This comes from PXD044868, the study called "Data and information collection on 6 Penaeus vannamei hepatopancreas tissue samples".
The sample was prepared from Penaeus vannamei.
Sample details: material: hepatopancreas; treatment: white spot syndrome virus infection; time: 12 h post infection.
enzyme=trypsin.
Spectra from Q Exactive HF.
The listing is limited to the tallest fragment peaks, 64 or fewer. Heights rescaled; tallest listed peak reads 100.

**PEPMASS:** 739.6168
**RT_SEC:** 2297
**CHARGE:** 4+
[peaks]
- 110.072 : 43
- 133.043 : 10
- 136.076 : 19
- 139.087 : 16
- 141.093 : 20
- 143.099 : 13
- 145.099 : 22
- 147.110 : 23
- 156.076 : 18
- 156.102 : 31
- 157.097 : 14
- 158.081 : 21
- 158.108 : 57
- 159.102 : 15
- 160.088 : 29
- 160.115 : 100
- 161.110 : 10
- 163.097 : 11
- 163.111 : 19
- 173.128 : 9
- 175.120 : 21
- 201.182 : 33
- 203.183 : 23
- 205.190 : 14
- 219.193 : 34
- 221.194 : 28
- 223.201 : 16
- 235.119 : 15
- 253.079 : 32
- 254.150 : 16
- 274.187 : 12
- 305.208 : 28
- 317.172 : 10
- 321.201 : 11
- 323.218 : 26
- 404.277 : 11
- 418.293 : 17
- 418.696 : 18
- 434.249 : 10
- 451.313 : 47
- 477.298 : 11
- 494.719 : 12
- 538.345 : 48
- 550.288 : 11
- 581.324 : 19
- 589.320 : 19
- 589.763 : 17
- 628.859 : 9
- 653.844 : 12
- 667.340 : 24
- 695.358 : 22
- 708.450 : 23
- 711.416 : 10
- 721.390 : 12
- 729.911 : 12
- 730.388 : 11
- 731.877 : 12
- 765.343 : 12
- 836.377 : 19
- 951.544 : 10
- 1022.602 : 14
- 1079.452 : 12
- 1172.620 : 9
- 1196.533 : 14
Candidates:
#1 [iTRAQ8plex]-EGGC[Carbamidomethyl]GAC[Carbamidomethyl]TVVATVPDPENEGLSK[iTRAQ8plex] | 0.90
Bond coverage: 10 of 22 | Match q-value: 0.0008 | Measured neutral mass: 2954.438 Da | Order taken from the database: G2-G5, C7-V9, V10-V13, P14-D15, P16-E17, N18-E19, G20-L21
Interpreted peaks:
451.31 → y1
538.35 → y2
708.45 → y4
951.54 → y6
589.32 → y8(2+)
695.36 → y10(2+)
434.25 → b1
765.34 → b5
836.38 → b6
1196.53 → b9
1079.45 → b8-H2O
133.04 → immonium C(cam)
305.21 → intact tag